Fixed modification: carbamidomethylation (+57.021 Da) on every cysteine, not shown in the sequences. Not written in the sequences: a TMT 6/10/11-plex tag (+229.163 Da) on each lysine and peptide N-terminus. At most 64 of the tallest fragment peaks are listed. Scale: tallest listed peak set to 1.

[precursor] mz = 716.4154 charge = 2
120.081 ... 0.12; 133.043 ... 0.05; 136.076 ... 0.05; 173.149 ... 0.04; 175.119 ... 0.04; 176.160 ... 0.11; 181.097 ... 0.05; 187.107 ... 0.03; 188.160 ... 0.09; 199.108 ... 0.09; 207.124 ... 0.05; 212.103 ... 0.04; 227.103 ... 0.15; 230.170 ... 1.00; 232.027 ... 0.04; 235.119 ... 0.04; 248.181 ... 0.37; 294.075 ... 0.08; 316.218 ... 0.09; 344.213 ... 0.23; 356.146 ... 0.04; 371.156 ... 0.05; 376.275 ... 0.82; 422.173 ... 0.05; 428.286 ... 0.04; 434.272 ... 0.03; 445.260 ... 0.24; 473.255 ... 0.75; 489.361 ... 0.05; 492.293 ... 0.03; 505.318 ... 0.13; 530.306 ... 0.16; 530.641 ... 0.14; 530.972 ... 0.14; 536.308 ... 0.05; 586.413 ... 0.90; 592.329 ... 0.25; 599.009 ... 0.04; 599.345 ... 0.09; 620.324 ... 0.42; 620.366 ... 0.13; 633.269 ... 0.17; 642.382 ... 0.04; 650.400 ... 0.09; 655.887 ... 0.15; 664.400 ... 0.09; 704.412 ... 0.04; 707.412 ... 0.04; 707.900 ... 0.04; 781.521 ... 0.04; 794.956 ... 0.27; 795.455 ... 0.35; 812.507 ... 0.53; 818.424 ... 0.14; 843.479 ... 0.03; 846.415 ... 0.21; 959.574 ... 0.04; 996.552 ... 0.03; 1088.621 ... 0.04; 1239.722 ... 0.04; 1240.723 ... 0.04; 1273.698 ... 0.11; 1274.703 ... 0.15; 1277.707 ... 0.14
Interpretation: NEFPEPIK (secure, 98%)
Modified residues: only the fixed ones | Monoisotopic mass: 1430.8175 Da | Mass error: -0.9 ppm | Species: Homo sapiens
Marked peaks:
  230.170 tag ion
  586.413 y3+
  376.275 y1+
  473.255 b2+
  812.507 y5+
  620.324 b3+
  592.329 a3+
  445.260 a2+
  344.213 b1+
  846.415 b5+
  227.103 PE internal
  818.424 a5+
  120.081 imm F
  316.218 a1+
  199.108 PE-CO internal
  489.361 y2+
  959.574 y6+
  1088.621 y7+
  707.412 precursor-H2O++
  707.900 precursor-NH3++

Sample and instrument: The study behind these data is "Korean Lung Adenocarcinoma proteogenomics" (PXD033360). Species: Homo sapiens. Sample details: material: lung tissue; clinical group: never-smoker lung adenocarcinoma without EGFR or ALK alteration; extract: tryptic peptides, high-pH reversed-phase fraction, global proteome; fraction: 9. Cleaved with trypsin. Mass spectrometer: Q Exactive. Fragmentation method: HCD.